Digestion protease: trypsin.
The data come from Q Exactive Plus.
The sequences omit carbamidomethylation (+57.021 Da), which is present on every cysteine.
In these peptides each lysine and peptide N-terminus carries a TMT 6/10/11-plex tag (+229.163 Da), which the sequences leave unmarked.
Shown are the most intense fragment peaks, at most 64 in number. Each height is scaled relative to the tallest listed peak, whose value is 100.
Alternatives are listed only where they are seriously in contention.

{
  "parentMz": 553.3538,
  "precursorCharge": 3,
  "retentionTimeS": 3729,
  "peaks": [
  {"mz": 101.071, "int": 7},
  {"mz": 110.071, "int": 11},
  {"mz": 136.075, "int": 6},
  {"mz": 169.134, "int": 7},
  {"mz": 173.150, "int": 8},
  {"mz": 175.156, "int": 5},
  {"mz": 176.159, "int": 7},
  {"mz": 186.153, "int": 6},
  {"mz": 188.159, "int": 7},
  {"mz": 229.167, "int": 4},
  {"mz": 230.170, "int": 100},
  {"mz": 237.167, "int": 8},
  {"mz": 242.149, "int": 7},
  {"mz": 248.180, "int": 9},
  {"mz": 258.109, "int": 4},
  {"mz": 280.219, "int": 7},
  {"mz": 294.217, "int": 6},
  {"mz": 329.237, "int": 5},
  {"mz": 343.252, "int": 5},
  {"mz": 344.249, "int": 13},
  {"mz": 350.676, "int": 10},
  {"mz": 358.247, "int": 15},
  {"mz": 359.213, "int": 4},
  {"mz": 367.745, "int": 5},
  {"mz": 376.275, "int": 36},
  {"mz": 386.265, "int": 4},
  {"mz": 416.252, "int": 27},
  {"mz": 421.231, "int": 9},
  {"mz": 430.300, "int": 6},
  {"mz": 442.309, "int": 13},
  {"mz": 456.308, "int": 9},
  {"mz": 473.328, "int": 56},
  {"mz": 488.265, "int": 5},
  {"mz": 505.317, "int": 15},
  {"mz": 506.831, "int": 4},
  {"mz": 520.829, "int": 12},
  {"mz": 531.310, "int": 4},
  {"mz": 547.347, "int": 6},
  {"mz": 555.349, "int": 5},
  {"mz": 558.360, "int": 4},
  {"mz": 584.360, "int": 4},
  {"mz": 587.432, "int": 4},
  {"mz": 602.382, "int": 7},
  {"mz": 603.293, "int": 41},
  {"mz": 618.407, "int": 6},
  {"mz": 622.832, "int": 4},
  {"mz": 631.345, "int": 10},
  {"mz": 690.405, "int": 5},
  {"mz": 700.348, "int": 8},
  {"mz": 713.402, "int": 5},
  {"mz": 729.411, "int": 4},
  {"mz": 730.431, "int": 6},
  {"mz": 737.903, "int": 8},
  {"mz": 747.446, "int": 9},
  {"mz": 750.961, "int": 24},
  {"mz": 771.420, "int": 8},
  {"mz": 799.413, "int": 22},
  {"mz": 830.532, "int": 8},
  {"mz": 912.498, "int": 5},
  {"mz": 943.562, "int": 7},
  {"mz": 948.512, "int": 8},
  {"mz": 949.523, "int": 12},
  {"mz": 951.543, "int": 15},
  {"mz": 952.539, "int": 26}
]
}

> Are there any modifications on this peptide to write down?
None to report.

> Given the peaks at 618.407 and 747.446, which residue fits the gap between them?
A gap of 129.039 fits glutamate (E), residue mass 129.043.

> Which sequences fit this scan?
KQPVEIEK
Confidence: confident
Other contenders: none in contention

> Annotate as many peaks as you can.
immonium Q at 101.071; cleaved tag at 230.170; b1++ at 294.217; b2++ at 358.247; y1 at 376.275; b4++ at 456.308; y2 at 505.317; b5++ at 520.829; precursor-H2O+++ at 547.347; b1 at 587.432; y3 at 618.407; y4 at 747.446; y6 at 943.562

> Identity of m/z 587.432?
mz=587.432; ion=b1; description=the first residue (K), charge 1+

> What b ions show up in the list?
b1, b2, b4 and b5.

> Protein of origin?
Haptoglobin (LOC100067869, F6XWM5), residues 188 to 195.

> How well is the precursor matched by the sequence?
m/z calculated: 553.3534. Resulting error: +0.8 ppm.